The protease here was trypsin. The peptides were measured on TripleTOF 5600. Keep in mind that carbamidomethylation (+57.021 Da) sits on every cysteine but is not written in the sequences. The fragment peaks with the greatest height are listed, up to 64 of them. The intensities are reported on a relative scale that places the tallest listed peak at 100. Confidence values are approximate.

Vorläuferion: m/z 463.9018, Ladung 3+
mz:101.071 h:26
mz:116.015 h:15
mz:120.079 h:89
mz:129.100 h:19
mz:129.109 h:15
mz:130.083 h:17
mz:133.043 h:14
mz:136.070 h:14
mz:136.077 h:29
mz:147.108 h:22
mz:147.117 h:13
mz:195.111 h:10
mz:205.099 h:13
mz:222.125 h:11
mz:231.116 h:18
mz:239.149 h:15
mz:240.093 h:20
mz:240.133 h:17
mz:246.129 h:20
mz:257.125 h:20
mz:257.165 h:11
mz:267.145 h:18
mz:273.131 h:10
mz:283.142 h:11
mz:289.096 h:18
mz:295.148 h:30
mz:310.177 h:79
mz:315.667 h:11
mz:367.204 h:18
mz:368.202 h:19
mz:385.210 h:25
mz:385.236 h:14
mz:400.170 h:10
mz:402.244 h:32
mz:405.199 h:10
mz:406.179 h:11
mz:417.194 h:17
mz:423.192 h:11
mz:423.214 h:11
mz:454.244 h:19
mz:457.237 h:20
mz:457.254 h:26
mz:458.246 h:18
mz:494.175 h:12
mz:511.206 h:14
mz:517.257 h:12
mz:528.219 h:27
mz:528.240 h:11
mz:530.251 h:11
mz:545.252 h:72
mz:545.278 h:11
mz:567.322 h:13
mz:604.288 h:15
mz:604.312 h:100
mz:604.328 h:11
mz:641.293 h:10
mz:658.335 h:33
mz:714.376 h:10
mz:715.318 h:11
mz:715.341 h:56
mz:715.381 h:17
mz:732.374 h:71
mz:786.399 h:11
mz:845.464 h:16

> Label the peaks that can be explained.
y2 = 310.177; y3 = 457.237; y4 = 604.312; y5 = 732.374; y6 = 845.464; b2 = 257.165; b4 = 545.252; b4^2+ = 273.131; b5 = 658.335; b6 = 786.399; y5-NH3 = 715.341; b2-H2O = 239.149; b2-NH3 = 240.133; b2-H2O^2+ = 120.079; b3-H2O = 367.204; b4-NH3 = 528.219; a4 = 517.257; int. QQ = 257.125; int. QC = 289.096; imm(Q) = 101.071; imm(C(cam)) = 133.043; imm(Y) = 136.077

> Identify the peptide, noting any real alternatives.
1) KQQCLQFFYK: 98%

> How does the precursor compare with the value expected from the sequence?
The theoretical value, m/z 463.9043, yields a relative error of -5.4 ppm.

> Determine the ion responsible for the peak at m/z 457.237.
Identity of m/z 457.237: y3 - the last 3 residues (FYK), charge 1+.

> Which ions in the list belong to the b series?
b2, b4, b5 and b6.